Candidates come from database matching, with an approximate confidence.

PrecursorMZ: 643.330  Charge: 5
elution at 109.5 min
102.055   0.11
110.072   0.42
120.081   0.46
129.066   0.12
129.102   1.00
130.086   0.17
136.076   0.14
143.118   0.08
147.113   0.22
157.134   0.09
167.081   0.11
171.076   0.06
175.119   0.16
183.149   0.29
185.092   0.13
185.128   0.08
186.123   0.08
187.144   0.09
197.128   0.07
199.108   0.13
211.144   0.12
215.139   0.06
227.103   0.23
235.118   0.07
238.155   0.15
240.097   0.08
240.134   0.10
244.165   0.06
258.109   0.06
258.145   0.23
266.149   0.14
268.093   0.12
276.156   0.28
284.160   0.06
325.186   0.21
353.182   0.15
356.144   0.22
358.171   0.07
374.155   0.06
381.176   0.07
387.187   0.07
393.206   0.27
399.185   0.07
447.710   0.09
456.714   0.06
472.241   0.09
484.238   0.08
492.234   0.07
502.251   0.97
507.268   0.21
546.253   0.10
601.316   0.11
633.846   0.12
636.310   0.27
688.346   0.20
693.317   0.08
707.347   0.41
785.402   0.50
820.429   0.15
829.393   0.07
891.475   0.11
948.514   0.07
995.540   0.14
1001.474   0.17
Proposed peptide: (ac)-M(ox)SSTIFSTGGKDPLSANHSLKPLPSVPEEK
Estimated probability: 60%
Precursor neutral mass: 3211.614 Da
Annotation: {"Imm-E": 102.055, "Imm-H": 110.072, "Imm-F": 120.081, "y1-H2O": 129.102, "y1-NH3": 130.086, "y1": 147.113, "y2-H2O": 258.145, "internal-PSV-H2O": 266.149, "y2": 276.156, "internal-PSV": 284.160, "internal-PEE": 356.144, "internal-GGKD": 358.171, "y3-H2O": 387.187, "y7²⁺": 393.206, "y4-H2O": 484.238, "y4": 502.251, "y5": 601.316, "y6": 688.346, "y7": 785.402, "y9": 995.540}

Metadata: organism=Homo sapiens. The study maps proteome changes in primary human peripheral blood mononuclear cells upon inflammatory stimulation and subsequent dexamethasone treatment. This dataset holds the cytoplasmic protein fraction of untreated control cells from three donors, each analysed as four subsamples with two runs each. Sample details: material: peripheral blood mononuclear cells; treatment: untreated control; extract: cytoplasmic proteins; method: LC-MS/MS, Q Exactive. Enzymatic digestion was performed using trypsin. Tandem mass spectra were obtained by HCD.